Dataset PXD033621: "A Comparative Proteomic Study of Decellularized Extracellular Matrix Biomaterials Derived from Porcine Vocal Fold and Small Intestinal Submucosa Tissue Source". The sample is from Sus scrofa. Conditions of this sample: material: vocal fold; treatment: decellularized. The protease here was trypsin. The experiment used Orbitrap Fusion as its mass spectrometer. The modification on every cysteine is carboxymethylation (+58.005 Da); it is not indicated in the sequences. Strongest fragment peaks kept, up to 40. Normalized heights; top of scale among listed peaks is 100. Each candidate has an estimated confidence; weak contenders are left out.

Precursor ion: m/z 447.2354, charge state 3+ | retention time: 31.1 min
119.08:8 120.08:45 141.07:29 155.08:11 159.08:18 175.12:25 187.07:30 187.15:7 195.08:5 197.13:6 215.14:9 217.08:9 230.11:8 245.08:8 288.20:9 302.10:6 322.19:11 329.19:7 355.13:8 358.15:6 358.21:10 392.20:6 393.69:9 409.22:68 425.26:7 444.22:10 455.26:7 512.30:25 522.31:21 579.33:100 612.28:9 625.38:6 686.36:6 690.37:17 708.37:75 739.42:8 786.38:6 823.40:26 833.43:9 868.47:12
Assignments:
175.12 y1
288.20 y2
425.26 y3
512.30 y4
625.38 y5
739.42 y6
868.47 y7
230.11 b2
Matches:
1) TQLEENISHLR - 90%
Chemical formula: C56H94N18O20; Calculated mass: 1338.6892 Da; Error: -3.6 ppm; Share of listed intensity explained: 14%; Backbone bonds with an ion: 8 of 10; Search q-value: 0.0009; Protein: MICOS complex subunit (APOO, A0A8D1MC70); Residues: 58-68; Protein's organism: Sus scrofa